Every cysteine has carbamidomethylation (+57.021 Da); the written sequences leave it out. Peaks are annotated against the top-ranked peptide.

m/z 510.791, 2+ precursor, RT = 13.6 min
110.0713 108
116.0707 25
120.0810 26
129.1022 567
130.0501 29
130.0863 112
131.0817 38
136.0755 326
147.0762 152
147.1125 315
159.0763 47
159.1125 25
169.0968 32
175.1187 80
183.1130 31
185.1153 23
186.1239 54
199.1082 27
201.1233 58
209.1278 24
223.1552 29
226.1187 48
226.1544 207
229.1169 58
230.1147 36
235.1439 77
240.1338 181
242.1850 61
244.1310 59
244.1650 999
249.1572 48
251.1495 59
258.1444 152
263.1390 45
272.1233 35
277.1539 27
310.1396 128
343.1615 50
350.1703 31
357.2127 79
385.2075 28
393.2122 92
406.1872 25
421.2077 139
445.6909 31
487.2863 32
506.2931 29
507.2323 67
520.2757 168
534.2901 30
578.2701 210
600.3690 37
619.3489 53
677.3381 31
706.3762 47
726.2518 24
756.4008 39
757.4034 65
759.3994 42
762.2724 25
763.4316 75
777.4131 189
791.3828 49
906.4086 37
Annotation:
* 147.1125 = y1 +K
* 244.1650 = y2 +P
* 487.2863 = y4 +KD
* 600.3690 = y5 +I
* 763.4316 = y6 +Y
* 159.0763 = b2 +AS
* 258.1444 = b3 +V
* 421.2077 = b4 +Y
* 534.2901 = b5 +I
* 777.4131 = b7 +KD
* 129.1022 = y1-H2O
* 130.0863 = y1-NH3
* 226.1544 = y2-H2O
* 235.1439 = y4-H2O++
* 240.1338 = b3-H2O
* 759.3994 = b7-H2O
* 131.0817 = a2
* 393.2122 = a4
* 506.2931 = a5
* 242.1850 = IK internal
* 244.1310 = KD internal
* 249.1572 = YI-CO internal
* 263.1390 = VY internal
* 277.1539 = YI internal
* 350.1703 = SVY internal
* 357.2127 = IKD internal
* 520.2757 = YIKD internal
* 136.0755 = imm Y
Proposed sequence: ASVYIKDPK 0.99
Modifications: none; Chemical formula: C47H77N11O14; Calculated monoisotopic mass: 1019.5651 Da; Cleavages seen: 6 of 8; Observed mass: 1019.567 Da; Cleavage: one end was not made by the enzyme

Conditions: Proteins were cut into peptides with trypsin. Fragmentation: HCD; instrument: Q Exactive.